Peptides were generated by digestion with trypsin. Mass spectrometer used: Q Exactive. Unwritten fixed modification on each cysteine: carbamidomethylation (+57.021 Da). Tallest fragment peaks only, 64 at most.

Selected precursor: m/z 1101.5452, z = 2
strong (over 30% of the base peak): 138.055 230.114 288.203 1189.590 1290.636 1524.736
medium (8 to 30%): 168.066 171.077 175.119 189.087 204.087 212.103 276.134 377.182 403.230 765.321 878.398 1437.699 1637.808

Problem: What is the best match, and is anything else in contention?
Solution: TSTQFLSFTPTLICSDDLR (99%)

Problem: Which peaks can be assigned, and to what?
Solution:
b2-H2O	171.077
y1	175.119
b2	189.087
int TQ-H2O	212.103
int TQ	230.114
int QF	276.134
y2	288.203
int TQF	377.182
y3	403.230
y6	765.321
y7	878.398
y10	1189.590
y11	1290.636
y12	1437.699
y13	1524.736
y14	1637.808

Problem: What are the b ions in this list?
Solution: b2.

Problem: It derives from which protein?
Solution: AP-2 complex subunit alpha (AP2A2, A0A9L0R5S8), residues 717 to 735.